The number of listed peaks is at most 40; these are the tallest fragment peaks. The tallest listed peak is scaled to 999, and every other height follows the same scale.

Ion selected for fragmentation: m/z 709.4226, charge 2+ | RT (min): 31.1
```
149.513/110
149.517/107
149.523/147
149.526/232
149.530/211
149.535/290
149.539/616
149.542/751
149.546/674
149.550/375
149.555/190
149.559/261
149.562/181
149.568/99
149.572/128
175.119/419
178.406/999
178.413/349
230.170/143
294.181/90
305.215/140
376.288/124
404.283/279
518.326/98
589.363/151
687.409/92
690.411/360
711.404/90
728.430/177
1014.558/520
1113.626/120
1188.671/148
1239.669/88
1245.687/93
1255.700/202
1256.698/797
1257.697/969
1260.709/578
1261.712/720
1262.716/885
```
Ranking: {"[+304.2071]-VNATPLTIER": "99%"}
Mods: a TMTpro tag on the N-terminus
Calculated mass: 1416.8261 Da
Intensity explained: 18%
Bond coverage: 5 of 9
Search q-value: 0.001
Specificity: one end was not made by the enzyme
Fragment ions: 175.119 y1; 728.430 y6; 1014.558 y9; 404.283 b1; 518.326 b2; 589.363 b3; 690.411 b4; 711.404 y6-NH3; 376.288 a1; 305.215 intact tag

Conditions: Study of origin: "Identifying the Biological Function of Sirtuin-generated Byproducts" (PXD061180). organism=Homo sapiens. Recorded for this sample: strain: HCT116; material: cell lysate; extract: soluble fraction after 48-58 °C heat gradient; multiplexed treatments: water control, O-acetyl-ADP-ribose, ADP-ribose, nicotinamide, NAD, AMP (1 mM each). Enzymatic digestion was performed using trypsin. Mass spectrometer: Orbitrap Fusion Lumos. Fragmentation method: HCD.